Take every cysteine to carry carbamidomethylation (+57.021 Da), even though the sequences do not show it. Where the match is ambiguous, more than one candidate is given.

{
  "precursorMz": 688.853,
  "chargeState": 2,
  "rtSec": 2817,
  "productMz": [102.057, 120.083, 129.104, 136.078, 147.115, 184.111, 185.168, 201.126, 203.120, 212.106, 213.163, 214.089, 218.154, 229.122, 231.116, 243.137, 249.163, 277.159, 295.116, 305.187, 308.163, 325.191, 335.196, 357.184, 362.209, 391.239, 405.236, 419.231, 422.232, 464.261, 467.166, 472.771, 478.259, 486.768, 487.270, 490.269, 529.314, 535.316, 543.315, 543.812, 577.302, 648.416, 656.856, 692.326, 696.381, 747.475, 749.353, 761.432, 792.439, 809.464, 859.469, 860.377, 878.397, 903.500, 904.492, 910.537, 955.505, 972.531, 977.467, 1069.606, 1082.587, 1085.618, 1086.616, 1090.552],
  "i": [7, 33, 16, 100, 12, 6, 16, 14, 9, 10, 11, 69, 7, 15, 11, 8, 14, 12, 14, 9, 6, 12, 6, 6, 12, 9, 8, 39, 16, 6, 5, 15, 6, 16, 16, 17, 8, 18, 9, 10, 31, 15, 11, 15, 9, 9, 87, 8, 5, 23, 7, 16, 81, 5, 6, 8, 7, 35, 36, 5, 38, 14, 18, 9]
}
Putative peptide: FM(ox)GDYVILSTSK [0.99]
Modifications: oxidation on M2 | Elemental formula: C62H97N13O20S | Matched intensity: 26% | Backbone bonds with an ion: 7 of 11 | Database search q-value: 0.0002 | Protein match: ABC transporter substrate-binding protein (BTBSAS_10010, A0A1D2KS97) | Protein positions: 242-253 | Taxon: Brochothrix thermosphacta | Precursor neutral mass: 1375.691 Da | Order not fixed by the main ion series: F1-M2, G3-D4, V6-I7, T10-S11
Peak identities: y1 147.115, y3 335.196, y4 422.232, y5 535.316, y7 747.475, y8 910.537, y10 1082.587, b2 295.116, b4 467.166, y1-H2O 129.104, b2-CH4SO 231.116, parent-CH4SO^2 656.856, immonium F 120.083, immonium Y 136.078
Likely co-fragmented peptide: NPLKNELYLVEGDSAGGSAK [z=3] - b2 212.106, y2 218.154, y3 305.187, b3 325.191, y4 362.209, y5 419.231, y6 490.269, y7 577.302, b6 696.381, y9 749.353, b7 809.464, y10 878.397, b8 972.531, y11 977.467, b9 1085.618, y12 1090.552

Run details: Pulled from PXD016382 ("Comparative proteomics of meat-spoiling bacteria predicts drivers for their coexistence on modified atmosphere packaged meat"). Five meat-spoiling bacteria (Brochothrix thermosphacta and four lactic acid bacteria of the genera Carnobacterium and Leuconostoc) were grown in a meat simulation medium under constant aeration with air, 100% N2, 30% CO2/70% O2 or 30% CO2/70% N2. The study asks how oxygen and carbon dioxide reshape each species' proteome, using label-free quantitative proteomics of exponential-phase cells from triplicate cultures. The sample: material: bacterial cells; medium: meat simulation medium; time: exponential growth phase. Cleaved with trypsin. MS instrument: Q Exactive HF-X | fragmentation: HCD.